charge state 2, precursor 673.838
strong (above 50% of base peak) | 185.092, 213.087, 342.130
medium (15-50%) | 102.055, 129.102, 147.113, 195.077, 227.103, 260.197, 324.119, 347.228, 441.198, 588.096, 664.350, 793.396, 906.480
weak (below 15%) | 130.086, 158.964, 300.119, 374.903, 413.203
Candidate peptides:
1. DPEVLESTESIK - 99%
Elemental formula: C57H95N13O24
Calculated monoisotopic mass: 1345.6613 Da
Matched intensity: 87%
Bonds covered: 8 of 11
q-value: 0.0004
Measured neutral mass: 1345.661 Da
Stretches of unproven order: D1-P2, S7-E9
Annotated peaks: b3 at 342.130; a2 at 185.092; b2 at 213.087; imm E at 102.055; y8 at 906.480; int PE at 227.103; y7 at 793.396; y1 at 147.113; y3 at 347.228; b3-H2O at 324.119; y6 at 664.350; b2-H2O at 195.077; b4 at 441.198; y2 at 260.197; y1-H2O at 129.102; a4 at 413.203; y1-NH3 at 130.086

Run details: Species: Rattus norvegicus. Experimental condition: method: nanoLC-MS/MS, data-dependent acquisition, label-free. The protease here was trypsin.